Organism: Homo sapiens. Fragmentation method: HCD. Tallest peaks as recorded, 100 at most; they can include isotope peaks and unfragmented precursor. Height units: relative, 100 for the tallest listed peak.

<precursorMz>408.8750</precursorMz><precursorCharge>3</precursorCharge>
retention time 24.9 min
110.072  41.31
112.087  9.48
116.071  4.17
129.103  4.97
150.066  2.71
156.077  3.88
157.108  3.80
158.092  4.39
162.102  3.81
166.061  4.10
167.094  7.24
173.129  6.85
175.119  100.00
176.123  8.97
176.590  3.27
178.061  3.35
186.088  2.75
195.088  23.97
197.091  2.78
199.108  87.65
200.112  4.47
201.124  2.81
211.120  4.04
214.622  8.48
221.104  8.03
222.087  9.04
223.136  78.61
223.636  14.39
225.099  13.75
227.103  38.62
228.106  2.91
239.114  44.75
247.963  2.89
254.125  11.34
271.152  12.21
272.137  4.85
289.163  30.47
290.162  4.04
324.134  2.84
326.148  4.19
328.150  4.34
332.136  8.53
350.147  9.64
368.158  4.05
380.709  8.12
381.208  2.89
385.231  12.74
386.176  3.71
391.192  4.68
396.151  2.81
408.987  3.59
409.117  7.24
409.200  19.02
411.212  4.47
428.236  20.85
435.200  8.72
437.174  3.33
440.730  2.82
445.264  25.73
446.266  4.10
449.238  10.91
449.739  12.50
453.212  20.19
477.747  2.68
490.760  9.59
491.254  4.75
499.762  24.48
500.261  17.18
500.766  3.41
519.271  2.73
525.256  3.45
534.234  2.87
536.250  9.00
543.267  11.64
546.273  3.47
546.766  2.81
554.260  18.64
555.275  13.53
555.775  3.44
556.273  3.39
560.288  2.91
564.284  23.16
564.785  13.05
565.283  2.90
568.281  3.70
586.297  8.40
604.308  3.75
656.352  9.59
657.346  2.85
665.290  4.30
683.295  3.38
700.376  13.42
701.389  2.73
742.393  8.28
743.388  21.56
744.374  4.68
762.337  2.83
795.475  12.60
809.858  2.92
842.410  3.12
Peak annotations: imm(H) (110.072), imm(R-17) (112.087), y1-18 (157.108), y1-17 (158.092), internal SL-28 (173.129), y1 (175.119), y1 iso1 (176.123), a2 (199.108), a2 iso1 (200.112), internal SL (201.124), internal TH-28 (211.120), y3-17^2 (214.622), internal TH-18 (221.104), y3^2 (223.136), y3^2 iso1 (223.636), internal HS (225.099), b2 (227.103), b2 iso1 (228.106), internal TH (239.114), internal NR (271.152), y4-17^2 (272.137), internal THS (326.148), b3 (328.150), internal ETH-18 (350.147), internal ETH (368.158), y6^2 (380.709), y6^2 iso1 (381.208), y3-17 (428.236), y7-17^2 (440.730), y3 (445.264), y3 iso1 (446.266), y7^2 (449.238), y7^2 iso1 (449.739), internal HSLD (453.212), y8-18^2 (490.760), y8-17^2 (491.254), y8^2 (499.762), y8^2 iso1 (500.261), y8^2 iso2 (500.766), b5-18 (534.234), y4-17 (543.267), y9-18^2 (555.275), y9-18^2 iso1 (555.775), y9-18^2 iso2 (556.273), y4 (560.288), y9^2 (564.284), y9^2 iso1 (564.785), y9^2 iso2 (565.283), y5-17 (656.352), y6-18 (742.393), y6-17 (743.388), b7-18 (762.337)
Proposed peptide: PETHSLDNRR
Certainty: confident
Intensity explained: 72%
Bonds covered: 7 of 9